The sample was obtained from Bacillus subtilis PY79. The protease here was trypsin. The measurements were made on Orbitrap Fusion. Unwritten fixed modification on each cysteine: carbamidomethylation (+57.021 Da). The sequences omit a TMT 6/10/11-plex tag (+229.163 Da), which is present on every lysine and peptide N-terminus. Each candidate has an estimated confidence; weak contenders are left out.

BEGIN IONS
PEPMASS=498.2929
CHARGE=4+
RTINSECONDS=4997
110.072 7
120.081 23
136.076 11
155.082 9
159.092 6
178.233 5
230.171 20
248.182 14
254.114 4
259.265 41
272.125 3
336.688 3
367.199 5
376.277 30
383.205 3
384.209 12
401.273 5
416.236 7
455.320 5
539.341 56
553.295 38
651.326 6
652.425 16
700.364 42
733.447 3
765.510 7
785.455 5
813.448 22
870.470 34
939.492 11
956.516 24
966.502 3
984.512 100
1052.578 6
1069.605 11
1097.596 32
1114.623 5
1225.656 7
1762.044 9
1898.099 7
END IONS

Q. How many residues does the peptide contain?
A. 13 residues in total.

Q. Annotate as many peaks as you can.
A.
mz,ion
376.277,y1
539.341,y2
652.425,y3
765.510,y4
416.236,b2
553.295,b3
700.364,b4
813.448,b5
870.470,b6
984.512,b7
1097.596,b8
1225.656,b9
966.502,b7-H2O
785.455,a5
956.516,a7
1069.605,a8
110.072,H immonium
120.081,F immonium
136.076,Y immonium
230.171,whole tag

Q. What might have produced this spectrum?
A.
1. ADHFLGNIQLLYK (firm)

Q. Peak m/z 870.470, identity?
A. m/z 870.470 represents b6, namely the first 6 residues (ADHFLG), charge 1+.